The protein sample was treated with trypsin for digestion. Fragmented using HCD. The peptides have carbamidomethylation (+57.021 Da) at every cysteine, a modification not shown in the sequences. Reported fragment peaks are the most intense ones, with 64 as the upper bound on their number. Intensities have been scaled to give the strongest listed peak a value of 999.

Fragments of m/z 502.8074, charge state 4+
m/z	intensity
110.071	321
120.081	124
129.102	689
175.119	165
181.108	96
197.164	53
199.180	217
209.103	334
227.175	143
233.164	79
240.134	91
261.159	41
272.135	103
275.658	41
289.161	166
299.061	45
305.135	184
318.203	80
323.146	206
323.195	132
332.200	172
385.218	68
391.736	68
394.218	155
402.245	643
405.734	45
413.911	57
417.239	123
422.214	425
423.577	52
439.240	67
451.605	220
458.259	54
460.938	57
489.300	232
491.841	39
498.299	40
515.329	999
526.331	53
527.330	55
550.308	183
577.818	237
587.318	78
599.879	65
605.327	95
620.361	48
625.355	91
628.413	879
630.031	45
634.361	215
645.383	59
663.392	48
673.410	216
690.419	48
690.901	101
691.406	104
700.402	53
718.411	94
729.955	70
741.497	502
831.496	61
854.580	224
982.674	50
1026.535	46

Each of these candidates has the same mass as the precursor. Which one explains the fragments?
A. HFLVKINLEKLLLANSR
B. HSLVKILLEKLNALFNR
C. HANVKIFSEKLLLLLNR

C, namely HANVKIFSEKLLLLLNR. The b and y ions that match come to 2 for A, 3 for B and 25 for C.

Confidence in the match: 0.99
Assigned peaks: 175.119 y1+ | 289.161 y2+ | 402.245 y3+ | 515.329 y4+ | 628.413 y5+ | 741.497 y6+ | 854.580 y7+ | 982.674 y8+ | 491.841 y8++ | 599.879 y10++ | 673.410 y11++ | 729.955 y12++ | 209.103 b2+ | 323.146 b3+ | 422.214 b4+ | 550.308 b5+ | 275.658 b5++ | 663.392 b6+ | 332.200 b6++ | 405.734 b7++ | 1026.535 b9+ | 577.818 b10++ | 634.361 b11++ | 690.901 b12++ | 460.938 b12+++ | 272.135 y2-NH3+ | 385.218 y3-NH3+ | 305.135 b3-H2O+ | 645.383 b6-H2O+ | 323.195 b6-H2O++ | 625.355 b11-H2O++ | 181.108 a2+ | 394.218 a4+ | 498.299 parent-H2O++++ | 199.180 internal-LL-CO | 227.175 internal-LL | 233.164 internal-IF-CO | 261.159 internal-IF | 458.259 internal-SEKL | 110.071 immonium H | 120.081 immonium F | 691.406 b12++ isotope